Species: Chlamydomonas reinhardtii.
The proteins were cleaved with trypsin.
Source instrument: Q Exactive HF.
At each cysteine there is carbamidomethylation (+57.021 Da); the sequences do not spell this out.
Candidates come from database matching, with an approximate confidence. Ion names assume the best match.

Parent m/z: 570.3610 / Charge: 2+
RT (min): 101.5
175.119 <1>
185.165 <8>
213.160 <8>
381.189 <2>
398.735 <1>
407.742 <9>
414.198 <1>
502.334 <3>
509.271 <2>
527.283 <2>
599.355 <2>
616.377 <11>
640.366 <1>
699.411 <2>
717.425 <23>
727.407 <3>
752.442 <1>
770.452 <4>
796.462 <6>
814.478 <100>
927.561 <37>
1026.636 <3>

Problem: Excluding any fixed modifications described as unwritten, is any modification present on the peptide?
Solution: Modifications to report: none.

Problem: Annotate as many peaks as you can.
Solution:
175.12,y1
502.33,y4
616.38,y5
717.43,y6
814.48,y7
407.74,y7 2+
927.56,y8
1026.64,y9
213.16,b2
599.36,y5-NH3
699.41,y6-H2O
796.46,y7-H2O
398.74,y7-H2O 2+
185.17,a2
414.20,int PTNT
527.28,int PTNTL
640.37,int PTNTLI

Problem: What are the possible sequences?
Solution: LVLPTNTLIR (0.99)

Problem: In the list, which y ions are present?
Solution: y1, y4, y5, y6, y7, y8 and y9.